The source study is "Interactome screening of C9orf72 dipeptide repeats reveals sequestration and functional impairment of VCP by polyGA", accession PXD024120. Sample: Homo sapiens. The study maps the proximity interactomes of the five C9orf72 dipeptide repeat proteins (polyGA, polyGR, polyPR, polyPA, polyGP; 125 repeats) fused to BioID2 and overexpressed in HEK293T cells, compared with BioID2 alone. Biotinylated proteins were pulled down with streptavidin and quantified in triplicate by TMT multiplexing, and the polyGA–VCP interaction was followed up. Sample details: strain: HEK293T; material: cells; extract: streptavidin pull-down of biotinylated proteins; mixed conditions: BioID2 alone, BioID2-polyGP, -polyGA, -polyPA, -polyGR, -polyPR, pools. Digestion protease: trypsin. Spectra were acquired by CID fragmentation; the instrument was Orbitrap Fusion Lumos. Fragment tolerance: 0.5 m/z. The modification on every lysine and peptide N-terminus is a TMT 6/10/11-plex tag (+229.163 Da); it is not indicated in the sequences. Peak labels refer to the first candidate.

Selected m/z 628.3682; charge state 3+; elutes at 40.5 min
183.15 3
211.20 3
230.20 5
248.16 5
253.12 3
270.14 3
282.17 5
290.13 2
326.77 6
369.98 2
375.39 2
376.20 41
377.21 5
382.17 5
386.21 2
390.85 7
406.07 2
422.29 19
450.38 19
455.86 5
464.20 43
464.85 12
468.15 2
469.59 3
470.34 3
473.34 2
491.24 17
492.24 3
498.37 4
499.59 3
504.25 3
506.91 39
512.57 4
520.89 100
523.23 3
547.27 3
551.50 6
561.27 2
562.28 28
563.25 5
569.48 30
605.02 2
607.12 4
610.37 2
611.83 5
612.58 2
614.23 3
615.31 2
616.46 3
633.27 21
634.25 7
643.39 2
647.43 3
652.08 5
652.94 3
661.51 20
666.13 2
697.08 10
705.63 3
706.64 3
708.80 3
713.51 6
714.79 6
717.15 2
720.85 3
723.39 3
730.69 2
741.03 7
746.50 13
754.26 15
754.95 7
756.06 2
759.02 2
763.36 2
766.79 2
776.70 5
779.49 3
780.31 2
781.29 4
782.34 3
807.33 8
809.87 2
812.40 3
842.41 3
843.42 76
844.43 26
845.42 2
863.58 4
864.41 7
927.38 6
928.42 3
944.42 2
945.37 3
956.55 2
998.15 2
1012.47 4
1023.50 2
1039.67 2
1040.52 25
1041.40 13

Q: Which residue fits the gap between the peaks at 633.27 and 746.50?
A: The observed gap, 113.23, agrees with the residue mass of leucine or isoleucine (L/I), 113.08.

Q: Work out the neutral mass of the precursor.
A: First m/z − 1.00728, then × 3: 1882.083 Da.

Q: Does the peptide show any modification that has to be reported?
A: No, nothing to report.

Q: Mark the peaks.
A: y1 (376.20), y1 M+1 (377.21), b1 (386.21), y6++ (422.29), b5++ (464.20), y2 (491.24), y2 M+1 (492.24), b6++ (520.89), b2 (523.23), y3 (562.28), y3 M+1 (563.25), b7++ (569.48), y4 (633.27), b9++ (661.51), b10++ (697.08), y5 (746.50), b11++ (754.26), b4-NH3 (763.36), y6 (843.42), y6 M+1 (844.43), b5 (927.38), b5 M+1 (928.42), y7 (956.55), b6 (1040.52), b6 M+1 (1041.40)

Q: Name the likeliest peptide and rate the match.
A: RHEQFIPIAADK, probability 99%

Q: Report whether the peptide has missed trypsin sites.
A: 1, namely after R1.

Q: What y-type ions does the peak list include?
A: y1, y2, y3, y4, y5, y6 and y7.

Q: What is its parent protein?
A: Protein PRRC2C (PRRC2C, Q9Y520), residues 1393 to 1404.

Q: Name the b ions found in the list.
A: b1, b2, b5, b6, b7, b9, b10 and b11.